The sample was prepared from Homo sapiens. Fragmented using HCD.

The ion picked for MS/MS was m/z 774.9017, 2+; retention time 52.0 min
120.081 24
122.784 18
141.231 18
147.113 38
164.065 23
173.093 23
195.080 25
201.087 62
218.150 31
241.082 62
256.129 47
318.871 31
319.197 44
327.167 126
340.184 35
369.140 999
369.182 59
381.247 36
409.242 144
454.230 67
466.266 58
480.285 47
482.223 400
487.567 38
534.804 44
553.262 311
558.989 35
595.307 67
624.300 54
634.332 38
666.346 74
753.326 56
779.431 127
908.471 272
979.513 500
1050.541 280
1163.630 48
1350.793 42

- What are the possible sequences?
  QEQLAAELAEFTAK - confident

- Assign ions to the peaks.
  147.113 y(1), 218.150 y(2), 319.197 y(3), 466.266 y(4), 595.307 y(5), 666.346 y(6), 779.431 y(7), 908.471 y(8), 979.513 y(9), 1050.541 y(10), 1163.630 y(11), 241.082 b(2)-NH3, 369.140 b(3)-NH3, 482.223 b(4)-NH3, 553.262 b(5)-NH3, 624.300 b(6)-NH3, 173.093 internal TA, 201.087 internal AE, 120.081 immonium F

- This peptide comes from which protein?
  Radixin (RDX, P35241), residues 414 to 427.

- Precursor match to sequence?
  The error is +3.7 ppm relative to the theoretical m/z of 774.8988.

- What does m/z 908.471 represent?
  The peak at m/z 908.471 comes from y(8), that is, the last 8 residues (ELAEFTAK), charge 1+.